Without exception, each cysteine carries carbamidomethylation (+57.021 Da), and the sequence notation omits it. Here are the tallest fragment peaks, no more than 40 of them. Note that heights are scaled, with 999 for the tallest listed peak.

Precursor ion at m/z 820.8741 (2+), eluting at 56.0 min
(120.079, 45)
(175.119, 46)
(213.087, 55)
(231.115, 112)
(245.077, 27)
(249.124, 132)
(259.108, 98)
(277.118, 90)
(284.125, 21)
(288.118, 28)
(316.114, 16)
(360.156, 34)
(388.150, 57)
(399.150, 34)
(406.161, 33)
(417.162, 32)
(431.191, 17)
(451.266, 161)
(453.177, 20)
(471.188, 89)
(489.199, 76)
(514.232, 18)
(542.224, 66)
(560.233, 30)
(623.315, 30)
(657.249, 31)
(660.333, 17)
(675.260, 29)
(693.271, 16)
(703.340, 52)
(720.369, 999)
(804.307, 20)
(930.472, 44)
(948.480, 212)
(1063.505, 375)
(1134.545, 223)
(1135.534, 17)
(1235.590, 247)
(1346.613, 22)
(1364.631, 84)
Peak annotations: y1 +R (175.119); y3 +YL (451.266); y5 +GD (623.315); y6 +P (720.369); y8 +EV (948.480); y9 +D (1063.505); y10 +A (1134.545); y11 +T (1235.590); y12 +E (1364.631); b2 +EF (277.118); b3 +E (406.161); b6 +TAD (693.271); y6-NH3 (703.340); y8-H2O (930.472); y12-H2O (1346.613); b2-H2O (259.108); b3-H2O (388.150); b4-H2O (489.199); b5-H2O (560.233); b6-H2O (675.260); b7-H2O (804.307); a2 (249.124); int(DE) (245.077); int(TAD) (288.118); int(ADE) (316.114); int(ETAD) (417.162); imm. F (120.079)
ID: EFETADEVPGDYLR (prob. 0.99)
PTMs: none; Theoretical neutral mass: 1639.7366 Da; Protein match: CwfJ domain-containing protein (SMACR_05975, A0A8S8ZQS8); Position in protein: 459-472; Measured neutral mass: 1639.734 Da; Order not fixed by the main ion series: E1-F2, E7-V8, G10-D11, Y12-L13

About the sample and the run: The material is from Sordaria macrospora. Conditions of this sample: strain: R19027 (wild type); genotype: wild type; genome: PRJNA391581; material: mycelium; time: 7 days; medium: BMM liquid medium; method: trypsin digestion, pH 8. Peptides were produced with trypsin as the protease.